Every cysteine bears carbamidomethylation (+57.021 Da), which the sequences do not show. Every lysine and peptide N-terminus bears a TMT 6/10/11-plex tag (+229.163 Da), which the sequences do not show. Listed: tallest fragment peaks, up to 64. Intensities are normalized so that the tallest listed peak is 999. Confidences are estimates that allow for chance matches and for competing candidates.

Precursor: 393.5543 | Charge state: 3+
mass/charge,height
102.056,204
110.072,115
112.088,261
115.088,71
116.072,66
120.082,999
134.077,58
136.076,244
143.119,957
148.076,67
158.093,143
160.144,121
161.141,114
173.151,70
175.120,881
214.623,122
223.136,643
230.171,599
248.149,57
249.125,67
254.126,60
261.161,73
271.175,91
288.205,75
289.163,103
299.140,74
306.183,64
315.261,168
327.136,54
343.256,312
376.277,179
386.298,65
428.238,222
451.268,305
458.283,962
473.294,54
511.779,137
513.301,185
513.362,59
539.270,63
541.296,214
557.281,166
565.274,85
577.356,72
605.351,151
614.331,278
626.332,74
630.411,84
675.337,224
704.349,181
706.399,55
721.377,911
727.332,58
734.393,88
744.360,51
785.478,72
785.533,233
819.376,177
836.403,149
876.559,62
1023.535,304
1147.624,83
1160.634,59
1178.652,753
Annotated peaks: 175.120 is y1; 223.136 is y3^2+; 721.377 is y5; 836.403 is y6; 343.256 is b1; 458.283 is b2; 605.351 is b3; 734.393 is b4; 158.093 is y1-NH3; 428.238 is y3-NH3; 214.623 is y3-NH3^2+; 557.281 is y4-NH3; 704.349 is y5-NH3; 819.376 is y6-NH3; 315.261 is a1; 577.356 is a3; 706.399 is a4; 1178.652 is p; 102.056 is imm. E; 112.088 is imm. R-NH3; 120.082 is imm. F; 230.171 is tag ion
Likeliest peptide: IDFENRR
Assignment confidence: very strong
Other possibilities: none close
Mods: only the fixed ones; Theoretical neutral mass: 1177.6407 Da; Mass error: +0.3 ppm; Matched intensity: 60%; Bonds covered: 5 of 6; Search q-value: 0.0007; Protein: Hydrogenase (PHG065, Q7WXQ3); Residues: 41-47; Taxon: Cupriavidus necator; Residues whose order the peaks leave open: N5-R6

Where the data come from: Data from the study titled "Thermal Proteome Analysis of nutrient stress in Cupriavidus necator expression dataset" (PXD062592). The origin of the sample is Cupriavidus necator H16. Cells lysed in urea or heated over a 30–100 °C gradient then lysed; tryptic digestion, TMT-10plex labelling for thermal profiling; nano-LC C18, 300 min gradient; Q Exactive positive mode, top-12 DDA HCD; MaxQuant search. Sample conditions: strain: H16; material: cells. Digestion protease: trypsin. The instrument in this experiment was Q Exactive. These are deconvoluted peaks, so an ion of higher charge, the precursor included, can appear at its 1+ m/z.